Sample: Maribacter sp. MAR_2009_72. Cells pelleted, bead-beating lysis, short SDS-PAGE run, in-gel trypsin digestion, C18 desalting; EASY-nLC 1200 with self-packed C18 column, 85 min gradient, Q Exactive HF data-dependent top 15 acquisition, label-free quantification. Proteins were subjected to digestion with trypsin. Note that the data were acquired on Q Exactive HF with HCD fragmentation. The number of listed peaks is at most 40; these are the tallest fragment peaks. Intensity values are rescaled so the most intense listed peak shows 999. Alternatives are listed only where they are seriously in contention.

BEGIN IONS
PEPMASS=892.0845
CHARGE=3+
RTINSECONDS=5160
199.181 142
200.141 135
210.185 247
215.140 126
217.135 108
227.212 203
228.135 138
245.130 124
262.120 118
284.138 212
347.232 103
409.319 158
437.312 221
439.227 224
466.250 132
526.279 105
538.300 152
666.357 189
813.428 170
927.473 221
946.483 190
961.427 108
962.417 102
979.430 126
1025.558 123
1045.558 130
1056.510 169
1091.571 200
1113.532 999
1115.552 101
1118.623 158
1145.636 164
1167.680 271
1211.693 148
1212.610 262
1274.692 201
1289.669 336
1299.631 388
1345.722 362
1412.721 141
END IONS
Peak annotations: b2 = 262.120, y3 = 439.227, y4 = 538.300, y5 = 666.357, y6 = 813.428, y7 = 927.473, b8 = 979.430, y8 = 1056.510, y9 = 1113.532, y10 = 1212.610, y11 = 1299.631, y12 = 1412.721
Peptide call: FNSEWDVTPWLSVGENFQVTYR
Confidence in the match: highly likely, 90%
Modifications: none | Elemental formula: C124H172N30O37 | Mass error: -6.8 ppm | Backbone bonds with an ion: 12 of 21 | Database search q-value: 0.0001 | Order taken from the database: F1-N2, S3-T8, P9-W10, T20-R22